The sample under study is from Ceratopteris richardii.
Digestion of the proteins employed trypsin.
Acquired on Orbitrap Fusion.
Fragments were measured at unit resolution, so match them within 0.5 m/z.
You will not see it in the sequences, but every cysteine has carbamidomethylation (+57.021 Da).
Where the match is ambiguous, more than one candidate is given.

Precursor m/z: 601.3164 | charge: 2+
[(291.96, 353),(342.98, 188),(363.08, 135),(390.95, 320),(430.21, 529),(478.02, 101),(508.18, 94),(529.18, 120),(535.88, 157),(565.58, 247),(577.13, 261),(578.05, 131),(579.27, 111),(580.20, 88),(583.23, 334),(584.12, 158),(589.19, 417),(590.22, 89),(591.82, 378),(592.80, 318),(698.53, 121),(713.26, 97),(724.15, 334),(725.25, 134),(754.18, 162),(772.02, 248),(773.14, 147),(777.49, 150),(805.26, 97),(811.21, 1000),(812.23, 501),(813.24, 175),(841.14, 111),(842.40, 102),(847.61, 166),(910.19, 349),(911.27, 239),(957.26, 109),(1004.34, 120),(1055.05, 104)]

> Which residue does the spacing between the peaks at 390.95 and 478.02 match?
Measured gap 87.07 versus residue mass 87.03: a match to serine (S).

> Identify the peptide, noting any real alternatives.
- SGFVSFFSPVK (prob. 0.99)

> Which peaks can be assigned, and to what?
291.96: b3, 342.98: y3, 390.95: b4, 430.21: y4, 478.02: b5, 529.18: y9^2, 577.13: y5, 578.05: y5 isotope, 591.82: precursor-H2O^2, 724.15: y6, 725.25: y6 isotope, 754.18: b7-H2O, 772.02: b7, 773.14: b7 isotope, 811.21: y7, 812.23: y7 isotope, 841.14: b8-H2O, 910.19: y8, 911.27: y8 isotope

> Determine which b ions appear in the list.
b3, b4, b5 and b7.

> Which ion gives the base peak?
The ion y7 gives the peak at m/z 811.21; it corresponds to the last 7 residues (SFFSPVK), charge 1+.

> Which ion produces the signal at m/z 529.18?
m/z 529.18: y9^2, the last 9 residues (FVSFFSPVK), charge 2+.

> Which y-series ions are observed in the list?
y3, y4, y5, y6, y7, y8 and y9.